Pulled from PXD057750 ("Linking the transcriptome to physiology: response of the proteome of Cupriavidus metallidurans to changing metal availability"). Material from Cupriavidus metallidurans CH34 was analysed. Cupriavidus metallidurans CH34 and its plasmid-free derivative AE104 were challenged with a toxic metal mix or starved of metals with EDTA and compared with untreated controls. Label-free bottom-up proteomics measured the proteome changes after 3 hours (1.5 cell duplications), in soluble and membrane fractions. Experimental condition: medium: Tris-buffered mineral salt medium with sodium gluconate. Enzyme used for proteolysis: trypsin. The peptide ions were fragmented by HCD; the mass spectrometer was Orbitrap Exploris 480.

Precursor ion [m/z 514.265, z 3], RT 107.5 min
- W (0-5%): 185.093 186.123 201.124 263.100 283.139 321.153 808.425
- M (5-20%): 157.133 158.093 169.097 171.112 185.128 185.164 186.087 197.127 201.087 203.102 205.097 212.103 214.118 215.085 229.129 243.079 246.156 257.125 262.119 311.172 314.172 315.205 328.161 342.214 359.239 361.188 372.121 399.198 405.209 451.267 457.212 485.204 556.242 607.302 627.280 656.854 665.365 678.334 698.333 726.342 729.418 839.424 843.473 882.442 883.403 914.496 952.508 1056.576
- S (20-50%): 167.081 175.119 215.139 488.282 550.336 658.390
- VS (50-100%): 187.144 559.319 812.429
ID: (pyro)-EMEIAAANAVAELAR
ID confidence: more likely than not
Not ruled out: none found
Neutral mass: 1539.773 Da
What each peak is:
ion	m/z
int(IA-CO)	157.133
y1-NH3	158.093
int(AV)	171.112
y1	175.119
int(IA)	185.128
int(AN)	186.087
int(AE)	201.087
int(AAA)	214.118
a2	215.085
y2-NH3	229.129
b2	243.079
y2	246.156
int(AAN)	257.125
int(EIA)	314.172
int(AAAN)	328.161
y3-NH3	342.214
y3	359.239
b3	372.121
a4	457.212
b4	485.204
y4	488.282
b5	556.242
y5	559.319
b6	627.280
y6	658.390
y7	729.418
y8	843.473
b9	883.403
y9	914.496
y11	1056.576